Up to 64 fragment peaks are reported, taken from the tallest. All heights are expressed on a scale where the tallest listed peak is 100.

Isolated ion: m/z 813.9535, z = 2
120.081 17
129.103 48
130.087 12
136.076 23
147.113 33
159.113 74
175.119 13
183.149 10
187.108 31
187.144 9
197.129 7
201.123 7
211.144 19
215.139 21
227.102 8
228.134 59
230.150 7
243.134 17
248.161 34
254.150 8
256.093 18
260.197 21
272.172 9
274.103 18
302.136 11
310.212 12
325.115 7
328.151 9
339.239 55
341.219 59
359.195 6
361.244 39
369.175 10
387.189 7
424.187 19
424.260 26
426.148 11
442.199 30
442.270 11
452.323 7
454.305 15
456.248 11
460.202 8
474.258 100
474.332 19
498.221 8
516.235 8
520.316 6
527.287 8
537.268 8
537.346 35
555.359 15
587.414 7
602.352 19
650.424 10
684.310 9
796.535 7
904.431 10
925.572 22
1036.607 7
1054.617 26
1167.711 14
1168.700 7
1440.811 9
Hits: {"SVDGTIELPLKPETK": 0.99}
Mass error: +3.0 ppm
Bonds covered: 9 of 14
Protein match: Probable manganese-transporting ATPase catp-8 (catp-8, P90747)
Residues whose order the peaks leave open: S1-V2, G4-T5, L8-L10, P12-E13
Peak identities: 474.258 y4, 159.113 a2, 339.239 internal PLK, 129.103 y1-H2O, 248.161 y2, 147.113 y1, 187.108 b2, 442.199 b5-H2O, 1054.617 y9, 925.572 y8, 602.352 y5, 274.103 internal DGT, 256.093 internal DGT-H2O, 1167.711 y10, 130.087 y1-NH3, 302.136 b3, 456.248 y4-H2O, 1440.811 y13, 328.151 internal PET, 460.202 b5, 452.323 internal LPLK, 387.189 internal DGTI, 230.150 y2-H2O, 1036.607 y9-H2O, 359.195 y3-H2O

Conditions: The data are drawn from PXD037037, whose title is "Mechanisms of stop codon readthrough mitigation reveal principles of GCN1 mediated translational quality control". Species listed for the study: Caenorhabditis elegans and Homo sapiens. The protease here was trypsin. The instrument in this experiment was Q Exactive HF; ions were fragmented by HCD.